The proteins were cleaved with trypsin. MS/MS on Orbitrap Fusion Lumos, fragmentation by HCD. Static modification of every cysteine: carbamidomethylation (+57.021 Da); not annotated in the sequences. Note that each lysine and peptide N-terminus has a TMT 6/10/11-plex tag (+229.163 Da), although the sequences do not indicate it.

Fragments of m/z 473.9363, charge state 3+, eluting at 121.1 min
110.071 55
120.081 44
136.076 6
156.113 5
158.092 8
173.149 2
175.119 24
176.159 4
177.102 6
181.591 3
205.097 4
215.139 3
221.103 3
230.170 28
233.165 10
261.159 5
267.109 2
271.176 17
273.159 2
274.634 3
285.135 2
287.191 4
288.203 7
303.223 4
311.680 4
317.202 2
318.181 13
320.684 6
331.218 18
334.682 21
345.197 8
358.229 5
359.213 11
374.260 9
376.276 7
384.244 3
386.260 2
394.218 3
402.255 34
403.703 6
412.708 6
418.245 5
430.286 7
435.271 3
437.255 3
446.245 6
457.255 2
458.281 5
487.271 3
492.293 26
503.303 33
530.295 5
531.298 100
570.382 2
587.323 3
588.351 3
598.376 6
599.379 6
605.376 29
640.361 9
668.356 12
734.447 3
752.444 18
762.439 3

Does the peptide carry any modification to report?
No, there is none to report.

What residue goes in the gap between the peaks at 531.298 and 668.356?
The spacing of 137.058 matches histidine (H), whose residue mass is 137.059.

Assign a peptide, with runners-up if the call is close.
TAEHFLGFLR (very high, 99%)

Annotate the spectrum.
175.12 y1, 288.20 y2, 435.27 y3, 492.29 y4, 605.38 y5, 752.44 y6, 331.22 b1, 402.26 b2, 531.30 b3, 668.36 b4, 334.68 b4²⁺, 158.09 y1-NH3, 271.18 y2-NH3, 418.25 y3-NH3, 588.35 y5-NH3, 384.24 b2-H2O, 303.22 a1, 374.26 a2, 503.30 a3, 640.36 a4, 177.10 GF-CO internal, 205.10 GF internal, 233.17 FL-CO internal, 261.16 FL internal, 267.11 EH internal, 285.14 HF internal, 318.18 FLG internal, 110.07 imm(H), 120.08 imm(F), 230.17 whole tag